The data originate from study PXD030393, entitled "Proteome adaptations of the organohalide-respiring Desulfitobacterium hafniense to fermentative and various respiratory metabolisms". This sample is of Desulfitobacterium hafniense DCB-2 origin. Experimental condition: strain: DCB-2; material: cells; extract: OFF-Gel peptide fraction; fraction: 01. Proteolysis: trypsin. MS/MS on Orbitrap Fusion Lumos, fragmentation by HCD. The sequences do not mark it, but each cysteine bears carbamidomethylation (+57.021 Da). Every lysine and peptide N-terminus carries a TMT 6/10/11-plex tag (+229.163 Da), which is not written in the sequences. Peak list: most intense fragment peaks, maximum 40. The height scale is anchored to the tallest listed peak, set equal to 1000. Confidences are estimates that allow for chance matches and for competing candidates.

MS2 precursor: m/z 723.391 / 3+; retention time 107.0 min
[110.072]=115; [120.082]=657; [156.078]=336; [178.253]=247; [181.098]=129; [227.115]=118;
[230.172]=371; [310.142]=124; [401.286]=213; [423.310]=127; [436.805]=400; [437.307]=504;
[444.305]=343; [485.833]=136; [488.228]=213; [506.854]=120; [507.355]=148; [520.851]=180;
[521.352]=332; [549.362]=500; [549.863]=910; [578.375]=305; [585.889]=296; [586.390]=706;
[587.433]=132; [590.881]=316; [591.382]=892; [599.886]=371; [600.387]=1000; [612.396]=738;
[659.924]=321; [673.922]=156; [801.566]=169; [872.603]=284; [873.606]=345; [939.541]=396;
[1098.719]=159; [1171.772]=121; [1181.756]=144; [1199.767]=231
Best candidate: TLPAPTEIETGEIVGGFAH
Estimated confidence: 0.85
Other candidates: another sequence or form - 0.15
Monoisotopic mass: 2167.1364 Da
Explained intensity: 25%
Bond coverage: 6 of 18
Protein: Hydroxylamine reductase (hcp, B8FWP2)
Species: Desulfitobacterium hafniense
Observed mass: 2167.151 Da
Specificity: one end was not made by the enzyme
Order not fixed by the main ion series: T1-L2, P3-A4, P5-E7, I8-V14, G15-F17
Ion assignments: 110.072 = H immonium, 120.082 = F immonium, 156.078 = y(1), 227.115 = y(2), 230.172 = whole tag, 444.305 = b(2), 488.228 = y(5), 612.396 = b(4), 939.541 = b(7)